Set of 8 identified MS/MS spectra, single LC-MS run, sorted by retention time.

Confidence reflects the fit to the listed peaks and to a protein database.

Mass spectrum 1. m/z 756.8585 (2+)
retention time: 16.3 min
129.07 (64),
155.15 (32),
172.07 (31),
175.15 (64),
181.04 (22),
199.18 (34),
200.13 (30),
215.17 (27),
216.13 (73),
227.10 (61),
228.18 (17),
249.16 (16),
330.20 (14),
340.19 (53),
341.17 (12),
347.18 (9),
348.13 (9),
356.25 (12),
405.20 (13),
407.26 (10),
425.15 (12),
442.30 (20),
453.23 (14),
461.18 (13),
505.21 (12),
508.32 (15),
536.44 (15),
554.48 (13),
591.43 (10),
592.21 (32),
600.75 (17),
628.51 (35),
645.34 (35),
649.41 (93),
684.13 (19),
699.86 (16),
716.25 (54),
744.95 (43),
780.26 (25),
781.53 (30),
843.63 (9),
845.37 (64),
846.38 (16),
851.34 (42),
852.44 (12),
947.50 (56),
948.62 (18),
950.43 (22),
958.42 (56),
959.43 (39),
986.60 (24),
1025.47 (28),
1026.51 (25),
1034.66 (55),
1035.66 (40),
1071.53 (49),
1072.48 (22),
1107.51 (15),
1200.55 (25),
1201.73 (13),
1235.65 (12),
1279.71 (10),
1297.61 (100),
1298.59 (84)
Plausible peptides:
- SQPELIEAHTCER [highly likely, 90%]
Peaks accounted for:
129.07 (64) = ?,
155.15 (32) = ?,
172.07 (31) = ?,
175.15 (64) = y1+,
181.04 (22) = ?,
199.18 (34) = ?,
200.13 (30) = ?,
215.17 (27) = ?,
216.13 (73) = b2+,
227.10 (61) = ?,
228.18 (17) = ?,
249.16 (16) = ?,
330.20 (14) = ?,
340.19 (53) = ?,
341.17 (12) = ?,
347.18 (9) = ?,
348.13 (9) = ?,
356.25 (12) = ?,
405.20 (13) = ?,
407.26 (10) = y3+,
425.15 (12) = b4-NH3+,
442.30 (20) = b4+,
453.23 (14) = ?,
461.18 (13) = ?,
505.21 (12) = ?,
508.32 (15) = y4+,
536.44 (15) = y9++,
554.48 (13) = ?,
591.43 (10) = ?,
592.21 (32) = ?,
600.75 (17) = y10++,
628.51 (35) = ?,
645.34 (35) = y5+,
649.41 (93) = y11++,
684.13 (19) = ?,
699.86 (16) = ?,
716.25 (54) = y6+,
744.95 (43) = ?,
780.26 (25) = ?,
781.53 (30) = ?,
843.63 (9) = ?,
845.37 (64) = y7+,
846.38 (16) = y7+ iso1,
851.34 (42) = ?,
852.44 (12) = ?,
947.50 (56) = ?,
948.62 (18) = ?,
950.43 (22) = ?,
958.42 (56) = y8+,
959.43 (39) = y8+ iso1,
986.60 (24) = ?,
1025.47 (28) = ?,
1026.51 (25) = ?,
1034.66 (55) = ?,
1035.66 (40) = ?,
1071.53 (49) = y9+,
1072.48 (22) = y9+ iso1,
1107.51 (15) = ?,
1200.55 (25) = y10+,
1201.73 (13) = y10+ iso1,
1235.65 (12) = ?,
1279.71 (10) = y11-H2O+,
1297.61 (100) = y11+,
1298.59 (84) = y11+ iso1

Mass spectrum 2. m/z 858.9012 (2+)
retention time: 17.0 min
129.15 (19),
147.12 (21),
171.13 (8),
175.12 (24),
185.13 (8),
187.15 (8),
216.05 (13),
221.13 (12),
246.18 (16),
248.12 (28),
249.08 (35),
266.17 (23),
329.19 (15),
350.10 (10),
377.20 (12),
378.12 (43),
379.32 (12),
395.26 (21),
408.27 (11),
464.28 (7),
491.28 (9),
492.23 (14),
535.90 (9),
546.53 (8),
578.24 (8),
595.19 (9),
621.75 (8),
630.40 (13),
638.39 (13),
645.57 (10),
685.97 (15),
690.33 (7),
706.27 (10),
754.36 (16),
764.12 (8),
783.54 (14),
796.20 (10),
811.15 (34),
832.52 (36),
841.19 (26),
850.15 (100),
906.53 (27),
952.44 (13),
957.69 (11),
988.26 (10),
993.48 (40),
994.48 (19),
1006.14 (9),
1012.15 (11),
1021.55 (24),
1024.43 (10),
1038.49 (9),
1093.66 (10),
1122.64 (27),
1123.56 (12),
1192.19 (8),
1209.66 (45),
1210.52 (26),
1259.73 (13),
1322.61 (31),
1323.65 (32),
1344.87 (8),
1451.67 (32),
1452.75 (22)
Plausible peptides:
- QHELSESCSASALQAR [highly likely, 90%]
Peaks accounted for:
129.15 (19) = ?,
147.12 (21) = ?,
171.13 (8) = ?,
175.12 (24) = y1+,
185.13 (8) = ?,
187.15 (8) = ?,
216.05 (13) = ?,
221.13 (12) = ?,
246.18 (16) = y2+,
248.12 (28) = b2-H2O+,
249.08 (35) = b2-NH3+,
266.17 (23) = b2+,
329.19 (15) = ?,
350.10 (10) = ?,
377.20 (12) = b3-H2O+,
378.12 (43) = b3-NH3+,
379.32 (12) = b3-NH3+ iso1,
395.26 (21) = b3+,
408.27 (11) = ?,
464.28 (7) = ?,
491.28 (9) = b4-NH3+,
492.23 (14) = ?,
535.90 (9) = ?,
546.53 (8) = ?,
578.24 (8) = b5-NH3+,
595.19 (9) = b5+,
621.75 (8) = ?,
630.40 (13) = ?,
638.39 (13) = ?,
645.57 (10) = y6+,
685.97 (15) = ?,
690.33 (7) = ?,
706.27 (10) = b6-H2O+,
754.36 (16) = ?,
764.12 (8) = ?,
783.54 (14) = ?,
796.20 (10) = ?,
811.15 (34) = b7+,
832.52 (36) = ?,
841.19 (26) = ?,
850.15 (100) = precursor-H2O++,
906.53 (27) = y9+,
952.44 (13) = ?,
957.69 (11) = ?,
988.26 (10) = ?,
993.48 (40) = y10+,
994.48 (19) = y10+ iso1,
1006.14 (9) = ?,
1012.15 (11) = ?,
1021.55 (24) = ?,
1024.43 (10) = ?,
1038.49 (9) = ?,
1093.66 (10) = ?,
1122.64 (27) = y11+,
1123.56 (12) = y11+ iso1,
1192.19 (8) = ?,
1209.66 (45) = y12+,
1210.52 (26) = y12+ iso1,
1259.73 (13) = ?,
1322.61 (31) = y13+,
1323.65 (32) = y13+ iso1,
1344.87 (8) = ?,
1451.67 (32) = y14+,
1452.75 (22) = y14+ iso1

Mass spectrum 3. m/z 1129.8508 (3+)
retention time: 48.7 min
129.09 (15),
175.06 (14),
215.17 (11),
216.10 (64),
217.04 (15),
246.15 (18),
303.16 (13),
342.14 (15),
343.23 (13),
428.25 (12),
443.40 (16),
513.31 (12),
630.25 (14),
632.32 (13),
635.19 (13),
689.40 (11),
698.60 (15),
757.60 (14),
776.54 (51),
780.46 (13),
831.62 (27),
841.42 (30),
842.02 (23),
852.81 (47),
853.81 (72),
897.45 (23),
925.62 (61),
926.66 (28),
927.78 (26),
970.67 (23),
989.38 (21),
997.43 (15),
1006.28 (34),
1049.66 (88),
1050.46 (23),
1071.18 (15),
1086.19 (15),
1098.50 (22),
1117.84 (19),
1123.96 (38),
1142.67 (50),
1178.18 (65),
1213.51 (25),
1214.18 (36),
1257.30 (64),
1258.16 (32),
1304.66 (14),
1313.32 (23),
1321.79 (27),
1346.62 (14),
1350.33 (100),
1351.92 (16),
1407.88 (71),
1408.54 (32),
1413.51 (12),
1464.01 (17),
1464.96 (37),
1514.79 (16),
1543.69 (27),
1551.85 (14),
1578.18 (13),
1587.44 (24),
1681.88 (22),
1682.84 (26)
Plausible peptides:
- SQSGTLDGESAAWSASGEDSRGQPEGPLPSSSPR [almost certain, 99%]
Peaks accounted for:
129.09 (15) = ?,
175.06 (14) = y1+,
215.17 (11) = ?,
216.10 (64) = b2+,
217.04 (15) = ?,
246.15 (18) = ?,
303.16 (13) = b3+,
342.14 (15) = ?,
343.23 (13) = ?,
428.25 (12) = ?,
443.40 (16) = b5-H2O+,
513.31 (12) = ?,
630.25 (14) = y6+,
632.32 (13) = ?,
635.19 (13) = ?,
689.40 (11) = b7+,
698.60 (15) = ?,
757.60 (14) = ?,
776.54 (51) = y15++,
780.46 (13) = ?,
831.62 (27) = ?,
841.42 (30) = ?,
842.02 (23) = ?,
852.81 (47) = b18-H2O++,
853.81 (72) = ?,
897.45 (23) = y9+,
925.62 (61) = ?,
926.66 (28) = ?,
927.78 (26) = ?,
970.67 (23) = y19++,
989.38 (21) = ?,
997.43 (15) = ?,
1006.28 (34) = y20++,
1049.66 (88) = y21++,
1050.46 (23) = ?,
1071.18 (15) = ?,
1086.19 (15) = ?,
1098.50 (22) = ?,
1117.84 (19) = ?,
1123.96 (38) = ?,
1142.67 (50) = y22++,
1178.18 (65) = y23++,
1213.51 (25) = ?,
1214.18 (36) = ?,
1257.30 (64) = y25++,
1258.16 (32) = ?,
1304.66 (14) = ?,
1313.32 (23) = ?,
1321.79 (27) = y26++,
1346.62 (14) = ?,
1350.33 (100) = y27++,
1351.92 (16) = ?,
1407.88 (71) = y28++,
1408.54 (32) = ?,
1413.51 (12) = ?,
1464.01 (17) = ?,
1464.96 (37) = y14+,
1514.79 (16) = y30++,
1543.69 (27) = y31++,
1551.85 (14) = y15+,
1578.18 (13) = ?,
1587.44 (24) = ?,
1681.88 (22) = ?,
1682.84 (26) = ?

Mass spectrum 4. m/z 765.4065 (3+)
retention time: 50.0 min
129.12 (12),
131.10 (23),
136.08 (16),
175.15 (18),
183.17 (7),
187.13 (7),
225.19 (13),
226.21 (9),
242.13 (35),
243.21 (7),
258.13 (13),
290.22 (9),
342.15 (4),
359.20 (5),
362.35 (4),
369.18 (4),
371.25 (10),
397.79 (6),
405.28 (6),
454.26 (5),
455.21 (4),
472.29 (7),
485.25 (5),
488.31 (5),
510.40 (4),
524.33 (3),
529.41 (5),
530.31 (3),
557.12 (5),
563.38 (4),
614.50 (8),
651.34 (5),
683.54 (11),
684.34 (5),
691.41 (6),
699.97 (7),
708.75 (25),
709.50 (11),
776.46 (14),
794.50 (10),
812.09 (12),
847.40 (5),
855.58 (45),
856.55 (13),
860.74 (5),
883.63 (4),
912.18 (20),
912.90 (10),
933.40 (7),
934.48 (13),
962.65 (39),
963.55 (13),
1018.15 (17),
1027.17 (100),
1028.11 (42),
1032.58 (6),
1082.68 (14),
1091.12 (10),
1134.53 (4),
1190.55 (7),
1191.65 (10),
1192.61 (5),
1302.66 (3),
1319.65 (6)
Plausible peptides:
- LQETLSAADRCGAALAGHQLIR [highly likely, 90%]
Peaks accounted for:
129.12 (12) = ?,
131.10 (23) = ?,
136.08 (16) = ?,
175.15 (18) = y1+,
183.17 (7) = ?,
187.13 (7) = ?,
225.19 (13) = b2-NH3+,
226.21 (9) = ?,
242.13 (35) = b2+,
243.21 (7) = ?,
258.13 (13) = ?,
290.22 (9) = ?,
342.15 (4) = ?,
359.20 (5) = ?,
362.35 (4) = y6++,
369.18 (4) = ?,
371.25 (10) = b3+,
397.79 (6) = y7++,
405.28 (6) = ?,
454.26 (5) = ?,
455.21 (4) = ?,
472.29 (7) = b4+,
485.25 (5) = ?,
488.31 (5) = ?,
510.40 (4) = ?,
524.33 (3) = ?,
529.41 (5) = y4+,
530.31 (3) = ?,
557.12 (5) = ?,
563.38 (4) = ?,
614.50 (8) = b12-H2O++,
651.34 (5) = ?,
683.54 (11) = y13++,
684.34 (5) = ?,
691.41 (6) = ?,
699.97 (7) = ?,
708.75 (25) = ?,
709.50 (11) = ?,
776.46 (14) = y15++ or y7-H2O+,
794.50 (10) = y7+,
812.09 (12) = y16++,
847.40 (5) = ?,
855.58 (45) = y17++,
856.55 (13) = ?,
860.74 (5) = ?,
883.63 (4) = b18++,
912.18 (20) = y18++,
912.90 (10) = ?,
933.40 (7) = ?,
934.48 (13) = ?,
962.65 (39) = y19++,
963.55 (13) = ?,
1018.15 (17) = y20-H2O++,
1027.17 (100) = y20++,
1028.11 (42) = ?,
1032.58 (6) = y10-NH3+,
1082.68 (14) = ?,
1091.12 (10) = y21++,
1134.53 (4) = ?,
1190.55 (7) = ?,
1191.65 (10) = ?,
1192.61 (5) = ?,
1302.66 (3) = ?,
1319.65 (6) = ?

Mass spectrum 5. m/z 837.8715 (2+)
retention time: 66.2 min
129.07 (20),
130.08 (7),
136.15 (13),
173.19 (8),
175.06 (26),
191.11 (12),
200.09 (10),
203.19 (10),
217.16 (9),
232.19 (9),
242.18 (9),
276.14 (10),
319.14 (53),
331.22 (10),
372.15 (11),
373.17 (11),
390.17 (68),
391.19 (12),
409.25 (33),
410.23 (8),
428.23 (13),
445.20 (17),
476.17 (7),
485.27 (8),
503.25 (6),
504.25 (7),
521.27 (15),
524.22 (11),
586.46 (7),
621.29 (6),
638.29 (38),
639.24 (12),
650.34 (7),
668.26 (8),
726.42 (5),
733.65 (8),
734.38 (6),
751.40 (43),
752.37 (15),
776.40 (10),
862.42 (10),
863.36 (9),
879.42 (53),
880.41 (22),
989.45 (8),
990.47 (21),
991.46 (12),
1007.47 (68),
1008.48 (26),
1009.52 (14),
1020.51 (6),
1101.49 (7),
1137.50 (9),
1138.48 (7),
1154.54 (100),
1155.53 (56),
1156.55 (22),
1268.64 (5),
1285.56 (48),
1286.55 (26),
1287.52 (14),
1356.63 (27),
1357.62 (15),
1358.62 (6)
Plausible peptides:
- SCQAMFQQINDSFR [highly likely, 90%]
Peaks accounted for:
129.07 (20) = ?,
130.08 (7) = ?,
136.15 (13) = ?,
173.19 (8) = ?,
175.06 (26) = y1+,
191.11 (12) = b2+,
200.09 (10) = ?,
203.19 (10) = ?,
217.16 (9) = ?,
232.19 (9) = ?,
242.18 (9) = ?,
276.14 (10) = ?,
319.14 (53) = b3+,
331.22 (10) = ?,
372.15 (11) = b4-H2O+,
373.17 (11) = ?,
390.17 (68) = b4+,
391.19 (12) = ?,
409.25 (33) = y3+,
410.23 (8) = y3+ iso1,
428.23 (13) = ?,
445.20 (17) = ?,
476.17 (7) = ?,
485.27 (8) = ?,
503.25 (6) = b5-H2O+,
504.25 (7) = ?,
521.27 (15) = b5+,
524.22 (11) = y4+,
586.46 (7) = ?,
621.29 (6) = y5-NH3+,
638.29 (38) = y5+,
639.24 (12) = y5+ iso1,
650.34 (7) = b6-H2O+,
668.26 (8) = b6+,
726.42 (5) = ?,
733.65 (8) = ?,
734.38 (6) = y6-NH3+,
751.40 (43) = y6+,
752.37 (15) = y6+ iso1,
776.40 (10) = ?,
862.42 (10) = y7-NH3+,
863.36 (9) = ?,
879.42 (53) = y7+,
880.41 (22) = y7+ iso1,
989.45 (8) = y8-H2O+,
990.47 (21) = y8-NH3+,
991.46 (12) = y8-NH3+ iso1,
1007.47 (68) = y8+,
1008.48 (26) = y8+ iso1,
1009.52 (14) = ?,
1020.51 (6) = b9-NH3+,
1101.49 (7) = ?,
1137.50 (9) = y9-NH3+,
1138.48 (7) = y9-NH3+ iso1,
1154.54 (100) = y9+,
1155.53 (56) = y9+ iso1,
1156.55 (22) = ?,
1268.64 (5) = y10-NH3+,
1285.56 (48) = y10+,
1286.55 (26) = y10+ iso1,
1287.52 (14) = ?,
1356.63 (27) = y11+,
1357.62 (15) = y11+ iso1,
1358.62 (6) = ?

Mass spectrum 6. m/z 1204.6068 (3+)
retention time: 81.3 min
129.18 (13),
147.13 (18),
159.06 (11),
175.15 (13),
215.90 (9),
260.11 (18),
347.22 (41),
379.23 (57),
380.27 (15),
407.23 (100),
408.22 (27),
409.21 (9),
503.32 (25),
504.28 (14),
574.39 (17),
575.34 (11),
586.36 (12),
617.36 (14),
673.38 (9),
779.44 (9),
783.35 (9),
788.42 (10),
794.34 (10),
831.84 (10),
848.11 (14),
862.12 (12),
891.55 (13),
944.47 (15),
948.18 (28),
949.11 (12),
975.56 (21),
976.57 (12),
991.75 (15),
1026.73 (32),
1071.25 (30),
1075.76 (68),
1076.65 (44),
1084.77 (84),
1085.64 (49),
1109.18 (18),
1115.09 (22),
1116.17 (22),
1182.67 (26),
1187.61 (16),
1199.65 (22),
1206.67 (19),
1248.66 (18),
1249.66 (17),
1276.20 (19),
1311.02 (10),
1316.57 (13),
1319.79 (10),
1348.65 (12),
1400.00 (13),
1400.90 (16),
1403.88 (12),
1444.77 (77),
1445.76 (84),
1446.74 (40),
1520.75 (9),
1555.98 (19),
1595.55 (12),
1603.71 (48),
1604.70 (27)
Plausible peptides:
- LGVHPLSCHGWVLGEHGDSSVPVWSGMNVAGVSLK [highly likely, 90%]
Peaks accounted for:
129.18 (13) = y1-H2O+,
147.13 (18) = y1+,
159.06 (11) = Imm-W,
175.15 (13) = ?,
215.90 (9) = ?,
260.11 (18) = y2+,
347.22 (41) = y3+,
379.23 (57) = a4+,
380.27 (15) = ?,
407.23 (100) = b4+,
408.22 (27) = b4+ iso1,
409.21 (9) = ?,
503.32 (25) = y5+,
504.28 (14) = ?,
574.39 (17) = y6+,
575.34 (11) = ?,
586.36 (12) = ?,
617.36 (14) = b6+,
673.38 (9) = y7+,
779.44 (9) = a8+,
783.35 (9) = ?,
788.42 (10) = ?,
794.34 (10) = ?,
831.84 (10) = ?,
848.11 (14) = ?,
862.12 (12) = b16++,
891.55 (13) = ?,
944.47 (15) = b9+,
948.18 (28) = b18++,
949.11 (12) = ?,
975.56 (21) = y10+,
976.57 (12) = y10+ iso1,
991.75 (15) = b19++,
1026.73 (32) = ?,
1071.25 (30) = ?,
1075.76 (68) = b21-H2O++,
1076.65 (44) = ?,
1084.77 (84) = b21++,
1085.64 (49) = ?,
1109.18 (18) = ?,
1115.09 (22) = y32+++,
1116.17 (22) = ?,
1182.67 (26) = b23++,
1187.61 (16) = b11+,
1199.65 (22) = ?,
1206.67 (19) = ?,
1248.66 (18) = y12+,
1249.66 (17) = y12+ iso1,
1276.20 (19) = ?,
1311.02 (10) = ?,
1316.57 (13) = ?,
1319.79 (10) = ?,
1348.65 (12) = ?,
1400.00 (13) = ?,
1400.90 (16) = ?,
1403.88 (12) = ?,
1444.77 (77) = y14+,
1445.76 (84) = y28-H2O++,
1446.74 (40) = ?,
1520.75 (9) = ?,
1555.98 (19) = ?,
1595.55 (12) = ?,
1603.71 (48) = y31++,
1604.70 (27) = ?

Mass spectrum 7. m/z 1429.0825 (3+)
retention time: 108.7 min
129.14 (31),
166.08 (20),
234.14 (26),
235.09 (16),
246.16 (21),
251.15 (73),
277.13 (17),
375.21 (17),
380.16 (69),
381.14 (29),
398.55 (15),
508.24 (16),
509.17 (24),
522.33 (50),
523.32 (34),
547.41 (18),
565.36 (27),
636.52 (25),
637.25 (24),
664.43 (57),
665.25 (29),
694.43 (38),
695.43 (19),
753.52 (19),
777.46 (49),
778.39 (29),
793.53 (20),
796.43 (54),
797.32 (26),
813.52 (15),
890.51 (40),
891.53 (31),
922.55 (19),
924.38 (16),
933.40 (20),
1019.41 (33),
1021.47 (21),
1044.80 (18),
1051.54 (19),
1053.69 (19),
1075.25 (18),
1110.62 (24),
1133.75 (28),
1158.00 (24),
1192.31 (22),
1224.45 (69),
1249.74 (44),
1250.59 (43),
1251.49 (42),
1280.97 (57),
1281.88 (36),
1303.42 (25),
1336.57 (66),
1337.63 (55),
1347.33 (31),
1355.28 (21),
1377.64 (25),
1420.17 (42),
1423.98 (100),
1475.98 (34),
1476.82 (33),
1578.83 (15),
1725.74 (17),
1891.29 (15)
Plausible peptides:
- LHEKGVLLEIEDLQVNQFKNVIFEISPTEEVGDFEVK [almost certain, 99%]
Peaks accounted for:
129.14 (31) = y1-H2O+,
166.08 (20) = ?,
234.14 (26) = b2-NH3+,
235.09 (16) = ?,
246.16 (21) = y2+,
251.15 (73) = b2+,
277.13 (17) = ?,
375.21 (17) = y3+,
380.16 (69) = b3+,
381.14 (29) = ?,
398.55 (15) = ?,
508.24 (16) = b4+,
509.17 (24) = ?,
522.33 (50) = y4+,
523.32 (34) = ?,
547.41 (18) = ?,
565.36 (27) = b5+,
636.52 (25) = ?,
637.25 (24) = y5+,
664.43 (57) = b6+,
665.25 (29) = b6+ iso1,
694.43 (38) = y6+,
695.43 (19) = y6+ iso1,
753.52 (19) = ?,
777.46 (49) = b7+,
778.39 (29) = b7+ iso1,
793.53 (20) = y7+,
796.43 (54) = ?,
797.32 (26) = ?,
813.52 (15) = ?,
890.51 (40) = b8+,
891.53 (31) = ?,
922.55 (19) = y8+,
924.38 (16) = ?,
933.40 (20) = ?,
1019.41 (33) = ?,
1021.47 (21) = ?,
1044.80 (18) = b18-H2O++,
1051.54 (19) = y9+,
1053.69 (19) = b18++,
1075.25 (18) = ?,
1110.62 (24) = ?,
1133.75 (28) = ?,
1158.00 (24) = ?,
1192.31 (22) = ?,
1224.45 (69) = b21++,
1249.74 (44) = y11+,
1250.59 (43) = y11+ iso1,
1251.49 (42) = ?,
1280.97 (57) = b22++,
1281.88 (36) = ?,
1303.42 (25) = ?,
1336.57 (66) = y12+,
1337.63 (55) = y12+ iso1,
1347.33 (31) = b35+++,
1355.28 (21) = ?,
1377.64 (25) = ?,
1420.17 (42) = ?,
1423.98 (100) = ?,
1475.98 (34) = ?,
1476.82 (33) = ?,
1578.83 (15) = y14+,
1725.74 (17) = y15+,
1891.29 (15) = ?

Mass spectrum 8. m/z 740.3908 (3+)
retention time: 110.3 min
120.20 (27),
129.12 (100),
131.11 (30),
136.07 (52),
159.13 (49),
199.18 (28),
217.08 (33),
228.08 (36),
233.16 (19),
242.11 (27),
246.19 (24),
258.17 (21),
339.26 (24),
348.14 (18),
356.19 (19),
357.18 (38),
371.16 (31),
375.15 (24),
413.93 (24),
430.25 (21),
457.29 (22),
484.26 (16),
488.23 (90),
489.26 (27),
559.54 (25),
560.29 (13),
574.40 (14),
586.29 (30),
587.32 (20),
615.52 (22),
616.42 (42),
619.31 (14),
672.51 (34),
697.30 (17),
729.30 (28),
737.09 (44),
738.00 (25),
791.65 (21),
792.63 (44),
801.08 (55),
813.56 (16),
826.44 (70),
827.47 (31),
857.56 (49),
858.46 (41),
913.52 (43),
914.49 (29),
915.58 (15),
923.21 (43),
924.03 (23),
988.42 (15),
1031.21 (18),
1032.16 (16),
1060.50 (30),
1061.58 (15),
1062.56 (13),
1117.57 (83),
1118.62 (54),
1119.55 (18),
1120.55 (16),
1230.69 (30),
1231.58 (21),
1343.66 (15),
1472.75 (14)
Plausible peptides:
- TGSEMLQELLGFSPLKPLCR [highly likely, 90%]
Peaks accounted for:
120.20 (27) = Imm-F,
129.12 (100) = ?,
131.11 (30) = a2+,
136.07 (52) = ?,
159.13 (49) = b2+,
199.18 (28) = ?,
217.08 (33) = ?,
228.08 (36) = b3-H2O+,
233.16 (19) = ?,
242.11 (27) = ?,
246.19 (24) = b3+,
258.17 (21) = ?,
339.26 (24) = ?,
348.14 (18) = ?,
356.19 (19) = ?,
357.18 (38) = ?,
371.16 (31) = ?,
375.15 (24) = b4+,
413.93 (24) = y7++,
430.25 (21) = ?,
457.29 (22) = y8++,
484.26 (16) = ?,
488.23 (90) = y4+,
489.26 (27) = y4+ iso1,
559.54 (25) = y10++,
560.29 (13) = ?,
574.40 (14) = ?,
586.29 (30) = ?,
587.32 (20) = ?,
615.52 (22) = ?,
616.42 (42) = y5+,
619.31 (14) = b6+,
672.51 (34) = y12++,
697.30 (17) = b13++,
729.30 (28) = b7-H2O+ or y6+,
737.09 (44) = y13++,
738.00 (25) = ?,
791.65 (21) = ?,
792.63 (44) = ?,
801.08 (55) = y14++,
813.56 (16) = ?,
826.44 (70) = y7+,
827.47 (31) = y7+ iso1,
857.56 (49) = y15++,
858.46 (41) = ?,
913.52 (43) = y8+,
914.49 (29) = y8+ iso1,
915.58 (15) = ?,
923.21 (43) = y16++,
924.03 (23) = ?,
988.42 (15) = ?,
1031.21 (18) = y18++,
1032.16 (16) = ?,
1060.50 (30) = y9+,
1061.58 (15) = y9+ iso1,
1062.56 (13) = ?,
1117.57 (83) = y10+,
1118.62 (54) = y10+ iso1,
1119.55 (18) = ?,
1120.55 (16) = ?,
1230.69 (30) = y11+,
1231.58 (21) = y11+ iso1,
1343.66 (15) = y12+,
1472.75 (14) = y13+

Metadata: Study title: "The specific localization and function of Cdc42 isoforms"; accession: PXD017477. The sample was obtained from Homo sapiens. GFP-Trap pull-down from transfected HEK cell lysates, on-bead trypsin/LysC digestion, C18 StageTip desalting; nanoLC C18 50 cm, 100 min gradient, Orbitrap Fusion with HCD and ion-trap MS/MS; Sequest HT/Proteome Discoverer search results (.msf). Sample details: strain: HEK; material: cell lysate; extract: GFP-Trap immunoprecipitation, on-bead trypsin/LysC digest; time: 2 days after transfection. Digest: trypsin. Recorded with HCD fragmentation (instrument: Orbitrap Fusion). Fragments were measured at unit resolution, so match them within 0.5 m/z.